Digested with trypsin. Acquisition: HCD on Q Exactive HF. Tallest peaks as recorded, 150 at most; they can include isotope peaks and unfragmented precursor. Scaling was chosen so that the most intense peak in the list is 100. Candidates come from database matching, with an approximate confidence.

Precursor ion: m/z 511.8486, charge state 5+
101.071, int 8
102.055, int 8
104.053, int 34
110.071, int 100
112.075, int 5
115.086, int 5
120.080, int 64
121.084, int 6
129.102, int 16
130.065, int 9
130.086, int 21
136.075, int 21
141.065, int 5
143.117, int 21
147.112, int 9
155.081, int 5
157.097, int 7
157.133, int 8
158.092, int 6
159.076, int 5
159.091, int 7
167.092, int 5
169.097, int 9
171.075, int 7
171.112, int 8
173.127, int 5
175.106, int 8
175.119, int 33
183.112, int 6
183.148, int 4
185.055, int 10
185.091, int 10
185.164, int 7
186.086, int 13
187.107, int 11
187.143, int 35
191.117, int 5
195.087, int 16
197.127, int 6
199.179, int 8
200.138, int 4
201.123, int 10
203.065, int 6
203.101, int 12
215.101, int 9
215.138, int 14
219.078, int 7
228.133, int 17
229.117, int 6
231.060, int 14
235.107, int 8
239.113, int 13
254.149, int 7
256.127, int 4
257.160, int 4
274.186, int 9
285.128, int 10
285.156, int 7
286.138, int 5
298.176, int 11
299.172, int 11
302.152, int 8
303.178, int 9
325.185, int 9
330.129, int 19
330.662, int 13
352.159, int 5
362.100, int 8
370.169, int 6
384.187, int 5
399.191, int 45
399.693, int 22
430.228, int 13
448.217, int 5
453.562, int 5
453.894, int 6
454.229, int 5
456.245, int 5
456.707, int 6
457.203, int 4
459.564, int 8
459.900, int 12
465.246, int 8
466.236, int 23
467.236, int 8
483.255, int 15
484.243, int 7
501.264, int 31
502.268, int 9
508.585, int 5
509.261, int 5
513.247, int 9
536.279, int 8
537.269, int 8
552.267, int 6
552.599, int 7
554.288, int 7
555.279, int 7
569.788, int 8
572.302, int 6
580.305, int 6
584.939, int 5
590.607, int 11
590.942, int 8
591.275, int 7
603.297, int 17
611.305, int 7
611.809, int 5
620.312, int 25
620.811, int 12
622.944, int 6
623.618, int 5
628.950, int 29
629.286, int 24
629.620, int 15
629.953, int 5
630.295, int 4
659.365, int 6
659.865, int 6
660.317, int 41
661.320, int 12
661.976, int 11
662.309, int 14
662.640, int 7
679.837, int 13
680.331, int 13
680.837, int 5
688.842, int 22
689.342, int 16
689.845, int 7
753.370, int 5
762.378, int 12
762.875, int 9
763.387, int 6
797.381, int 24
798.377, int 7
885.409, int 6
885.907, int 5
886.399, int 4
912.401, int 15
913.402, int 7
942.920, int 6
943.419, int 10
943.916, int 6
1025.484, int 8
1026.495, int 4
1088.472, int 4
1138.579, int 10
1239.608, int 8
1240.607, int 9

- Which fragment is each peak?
  175.119 y1; 303.178 y2; 466.236 y3; 603.297 y4; 302.152 y4(2+); 660.317 y5; 330.662 y5(2+); 797.381 y6; 399.191 y6(2+); 912.401 y7; 456.707 y7(2+); 1025.484 y8; 1138.579 y9; 569.788 y9(2+); 1239.608 y10; 620.312 y10(2+); 688.842 y11(2+); 459.564 y11(3+); 762.378 y12(2+); 508.585 y12(3+); 552.267 y13(3+); 885.409 y14(2+); 590.607 y14(3+); 942.920 y15(2+); 628.950 y15(3+); 661.976 y16(3+); 203.101 b2; 430.228 b4; 501.264 b5; 572.302 b6; 158.092 y1-NH3; 611.305 y10-H2O(2+); 679.837 y11-H2O(2+); 680.331 y11-NH3(2+); 753.370 y12-H2O(2+); 185.091 b2-H2O; 298.176 b3-H2O; 483.255 b5-H2O; 484.243 b5-NH3; 554.288 b6-H2O; 555.279 b6-NH3; 175.106 a2; 143.117 AV-CO internal; 167.092 HG-CO internal; 171.112 AV internal; 186.086 NA internal; 187.107 VD-CO internal; 187.143 TL-CO internal; 195.087 HG internal; 197.127 TL-H2O internal; 200.138 LN-CO internal; 201.123 ID-CO internal; 203.065 DD-CO internal; 215.101 VD internal; 215.138 TL internal; 228.133 LN internal; 229.117 ID internal; 231.060 DD internal; 239.113 HT internal; 286.138 AVD internal; 299.172 LNA internal; 330.129 VDD internal; 362.100 DDM internal; 101.071 Q immonium; 104.053 M immonium; 110.071 H immonium; 120.080 F immonium; 136.075 Y immonium; 121.084 F immonium 13C; 399.693 y6(2+) 13C; 459.900 y11(3+) 13C; 467.236 y3 13C; 502.268 b5 13C; 552.599 y13(3+) 13C; 590.942 y14(3+) 13C; 591.275 y14(3+) 13C2; 611.809 y10-H2O(2+) 13C; 620.811 y10(2+) 13C; 629.286 y15(3+) 13C; 629.620 y15(3+) 13C2; 629.953 y15(3+) 13C3; 661.320 y5 13C; 662.309 y16(3+) 13C; 662.640 y16(3+) 13C2; 680.837 y11-NH3(2+) 13C; 689.342 y11(2+) 13C; 689.845 y11(2+) 13C2; 762.875 y12(2+) 13C; 798.377 y6 13C; 885.907 y14(2+) 13C; 913.402 y7 13C; 943.419 y15(2+) 13C; 943.916 y15(2+) 13C2; 1026.495 y8 13C; 1240.607 y10 13C

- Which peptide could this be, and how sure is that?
  TTLNAAVDDMFHTLIDHGHYQR
Probability: 0.99

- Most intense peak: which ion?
  For m/z 110.071, the assignment is H immonium: the immonium ion of histidine.

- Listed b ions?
  b2, b4, b5 and b6.

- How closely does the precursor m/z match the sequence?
  The mass error is +1.7 ppm, as the calculated m/z is 511.8477.